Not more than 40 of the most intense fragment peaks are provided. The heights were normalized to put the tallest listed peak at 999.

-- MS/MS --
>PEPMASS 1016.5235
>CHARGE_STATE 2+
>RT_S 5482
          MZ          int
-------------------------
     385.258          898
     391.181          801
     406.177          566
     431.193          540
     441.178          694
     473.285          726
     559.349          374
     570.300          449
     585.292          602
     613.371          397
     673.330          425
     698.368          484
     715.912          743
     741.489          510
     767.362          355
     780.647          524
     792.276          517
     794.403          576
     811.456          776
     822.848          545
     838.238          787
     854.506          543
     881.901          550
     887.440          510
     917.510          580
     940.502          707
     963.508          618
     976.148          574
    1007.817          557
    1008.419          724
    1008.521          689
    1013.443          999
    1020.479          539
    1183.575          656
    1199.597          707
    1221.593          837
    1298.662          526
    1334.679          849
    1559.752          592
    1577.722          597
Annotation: y7 = 963.51, y9 = 1221.59, y10 = 1334.68, b5 = 585.29, b6 = 698.37, b7 = 811.46, b8 = 940.50, b10 = 1183.58
Proposed peptides:
1. LNIDELLEENLDFWLR 0.90
Calculated mass: 2031.0313 Da | Precursor mass error: +0.6 ppm | Explained intensity: 22% | Cleavages seen: 6 of 15 | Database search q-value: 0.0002 | Observed mass: 2031.032 Da | Order taken from the database: L1-E5, L11-R16

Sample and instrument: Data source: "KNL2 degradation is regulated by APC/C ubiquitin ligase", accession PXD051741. The sample derives from Arabidopsis thaliana. Sample conditions: extract: IgG bead affinity purification, in-gel tryptic digest. The peptides come from proteins digested with trypsin. The data come from maXis.